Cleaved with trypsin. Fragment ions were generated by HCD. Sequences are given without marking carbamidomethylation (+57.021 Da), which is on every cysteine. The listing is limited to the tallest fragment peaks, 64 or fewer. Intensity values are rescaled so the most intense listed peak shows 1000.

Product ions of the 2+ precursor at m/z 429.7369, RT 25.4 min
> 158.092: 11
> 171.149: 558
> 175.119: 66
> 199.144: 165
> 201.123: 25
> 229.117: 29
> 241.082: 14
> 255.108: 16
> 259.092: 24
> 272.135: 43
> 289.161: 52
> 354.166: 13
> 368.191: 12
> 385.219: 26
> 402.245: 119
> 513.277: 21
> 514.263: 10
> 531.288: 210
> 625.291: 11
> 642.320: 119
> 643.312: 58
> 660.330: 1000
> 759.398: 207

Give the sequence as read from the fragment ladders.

The precursor sits at m/z 429.7369 with charge 2+, so the neutral mass is 857.459 Da.

y ladder (C-terminus first), start = water + proton (19.018):
y1 175.119: +156.101 = R
y2 289.161: +114.042 = N
y3 402.245: +113.084 = L/I
y4 531.288: +129.043 = E
y5 660.330: +129.042 = E
y6 759.398: +99.068 = V
From the last y ion up to MH+: 99.07 = V

matched_peptide = VVEELNR; calculated_mass = 857.461 Da. The masses do not tell L from I, so that choice is not read from the ladders.

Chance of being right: 99%
Peak annotations:
* 175.119 = y1 +R
* 289.161 = y2 +N
* 402.245 = y3 +L
* 531.288 = y4 +E
* 660.330 = y5 +E
* 759.398 = y6 +V
* 199.144 = b2 +VV
* 158.092 = y1-NH3
* 272.135 = y2-NH3
* 385.219 = y3-NH3
* 513.277 = y4-H2O
* 514.263 = y4-NH3
* 642.320 = y5-H2O
* 171.149 = a2
* 201.123 = int. VE-CO
* 229.117 = int. VE
* 241.082 = int. EE-H2O
* 259.092 = int. EE